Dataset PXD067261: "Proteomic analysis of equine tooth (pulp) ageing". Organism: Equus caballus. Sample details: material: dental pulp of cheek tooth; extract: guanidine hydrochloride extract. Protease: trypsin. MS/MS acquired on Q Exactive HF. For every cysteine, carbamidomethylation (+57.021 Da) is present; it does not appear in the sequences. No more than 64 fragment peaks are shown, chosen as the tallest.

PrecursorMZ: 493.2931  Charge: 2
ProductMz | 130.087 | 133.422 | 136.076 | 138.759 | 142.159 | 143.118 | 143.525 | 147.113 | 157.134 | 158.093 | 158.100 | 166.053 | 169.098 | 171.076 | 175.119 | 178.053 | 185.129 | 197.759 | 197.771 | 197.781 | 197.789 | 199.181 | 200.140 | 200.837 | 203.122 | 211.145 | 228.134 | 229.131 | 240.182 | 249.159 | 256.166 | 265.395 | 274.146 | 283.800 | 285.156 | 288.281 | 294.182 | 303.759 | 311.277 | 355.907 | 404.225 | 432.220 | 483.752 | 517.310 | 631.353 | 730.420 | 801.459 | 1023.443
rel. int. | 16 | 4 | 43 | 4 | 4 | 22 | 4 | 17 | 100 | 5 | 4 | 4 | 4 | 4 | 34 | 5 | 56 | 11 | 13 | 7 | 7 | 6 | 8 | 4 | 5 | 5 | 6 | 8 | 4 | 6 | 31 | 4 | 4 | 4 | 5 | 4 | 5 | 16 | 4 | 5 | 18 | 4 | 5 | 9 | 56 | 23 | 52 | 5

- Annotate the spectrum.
  y1 +R at 175.12 | y4 +SAA at 404.23 | y5 +I at 517.31 | y6 +N at 631.35 | y7 +V at 730.42 | y8 +A at 801.46 | b2 +AL at 185.13 | b3 +A at 256.17 | y1-17 at 158.09 | y2-17 at 229.13 | a2 at 157.13 | int NI-28 at 200.14 | int NI at 228.13 | int AVN at 285.16

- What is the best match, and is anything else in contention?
  ALAVNISAAR (confidence 99%)

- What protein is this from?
  Chaperonin containing TCP1 subunit 6B (CCT6B, A0A5F5PMG6), residues 19 to 28; it is shared, with other genes numbering 1.

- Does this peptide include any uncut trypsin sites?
  No, none.

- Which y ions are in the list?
  y1, y4, y5, y6, y7 and y8.

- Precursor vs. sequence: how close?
  Theoretical m/z 493.2931; mass error 0.0 ppm.